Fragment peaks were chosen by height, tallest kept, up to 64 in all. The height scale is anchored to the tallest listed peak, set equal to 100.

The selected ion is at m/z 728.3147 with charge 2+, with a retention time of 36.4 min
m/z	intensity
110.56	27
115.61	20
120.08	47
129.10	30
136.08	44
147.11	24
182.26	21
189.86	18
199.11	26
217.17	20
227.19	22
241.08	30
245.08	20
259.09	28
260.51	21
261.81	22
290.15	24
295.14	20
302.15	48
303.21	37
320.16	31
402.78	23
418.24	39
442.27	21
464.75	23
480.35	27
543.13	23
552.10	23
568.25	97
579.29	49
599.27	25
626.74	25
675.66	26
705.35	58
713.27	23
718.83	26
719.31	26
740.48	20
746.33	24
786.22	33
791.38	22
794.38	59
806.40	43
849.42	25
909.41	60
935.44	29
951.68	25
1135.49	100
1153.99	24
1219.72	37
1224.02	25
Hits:
#1 EEFDETTADDRK, almost certain
Modified residues: none
Molecular formula: C59H90N16O27
Calculated monoisotopic mass: 1454.6161 Da
Error: -0.9 ppm
Bond coverage: 7 of 11
Measured neutral mass: 1454.615 Da
Order taken from the database: F3-D4, T7-D9
Fragment assignments:
110.56	27	?
115.61	20	?
120.08	47	immonium F
129.10	30	y1-H2O
136.08	44	?
147.11	24	y1
182.26	21	?
189.86	18	?
199.11	26	?
217.17	20	?
227.19	22	?
241.08	30	b2-H2O
245.08	20	?
259.09	28	b2
260.51	21	?
261.81	22	?
290.15	24	?
295.14	20	?
302.15	48	?
303.21	37	y2
320.16	31	?
402.78	23	?
418.24	39	y3
442.27	21	?
464.75	23	?
480.35	27	?
543.13	23	?
552.10	23	?
568.25	97	?
579.29	49	?
599.27	25	y10++
626.74	25	?
675.66	26	?
705.35	58	y6
713.27	23	?
718.83	26	?
719.31	26	prec-H2O++
740.48	20	?
746.33	24	?
786.22	33	?
791.38	22	?
794.38	59	?
806.40	43	y7
849.42	25	?
909.41	60	?
935.44	29	y8
951.68	25	?
1135.49	100	?
1153.99	24	?
1219.72	37	?
1224.02	25	?

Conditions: The biological material was derived from Sparus aurata. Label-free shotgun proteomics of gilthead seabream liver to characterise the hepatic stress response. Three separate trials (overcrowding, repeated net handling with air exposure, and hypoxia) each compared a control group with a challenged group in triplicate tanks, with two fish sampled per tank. Sample details: material: liver; trial: overcrowding; time: 54 days. The digestion used trypsin. Data were collected on Q Exactive.